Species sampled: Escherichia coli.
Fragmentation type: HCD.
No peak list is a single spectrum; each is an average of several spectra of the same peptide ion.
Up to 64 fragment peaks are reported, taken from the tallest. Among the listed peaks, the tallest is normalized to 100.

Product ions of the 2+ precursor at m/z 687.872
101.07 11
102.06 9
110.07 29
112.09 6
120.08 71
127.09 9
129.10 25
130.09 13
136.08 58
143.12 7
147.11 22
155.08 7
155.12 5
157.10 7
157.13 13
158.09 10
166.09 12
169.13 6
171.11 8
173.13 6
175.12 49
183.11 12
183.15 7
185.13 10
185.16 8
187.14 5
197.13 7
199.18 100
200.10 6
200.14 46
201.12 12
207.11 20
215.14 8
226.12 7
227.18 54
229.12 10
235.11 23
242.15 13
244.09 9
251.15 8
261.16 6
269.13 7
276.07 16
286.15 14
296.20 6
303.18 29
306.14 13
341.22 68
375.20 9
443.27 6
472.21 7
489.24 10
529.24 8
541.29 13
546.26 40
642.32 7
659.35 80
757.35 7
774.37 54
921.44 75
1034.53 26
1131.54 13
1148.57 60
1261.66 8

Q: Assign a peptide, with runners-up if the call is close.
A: IINLFDLGGEQR [very high]

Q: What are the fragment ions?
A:
175.12 y1+
303.18 y2+
489.24 y4+
546.26 y5+
659.35 y6+
774.37 y7+
921.44 y8+
1034.53 y9+
1148.57 y10+
1261.66 y11+
227.18 b2+
341.22 b3+
158.09 y1-NH3+
286.15 y2-NH3+
472.21 y4-NH3+
529.24 y5-NH3+
642.32 y6-NH3+
757.35 y7-NH3+
1131.54 y10-NH3+
199.18 a2+
143.12 int. LG-CO
171.11 int. LG
201.12 int. DL-CO
229.12 int. DL
244.09 int. GGE
261.16 int. LF
375.20 int. NLF
101.07 imm. Q
102.06 imm. E
112.09 imm. R-NH3
120.08 imm. F

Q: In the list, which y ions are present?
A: y1, y2, y4, y5, y6, y7, y8, y9, y10 and y11.

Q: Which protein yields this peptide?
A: Adenine phosphoribosyltransferase (apt, P69503), residues 155 to 166.

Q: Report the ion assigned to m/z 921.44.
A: Identity of m/z 921.44: y8+ - the last 8 residues (FDLGGEQR), charge 1+.

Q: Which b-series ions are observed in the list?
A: b2 and b3.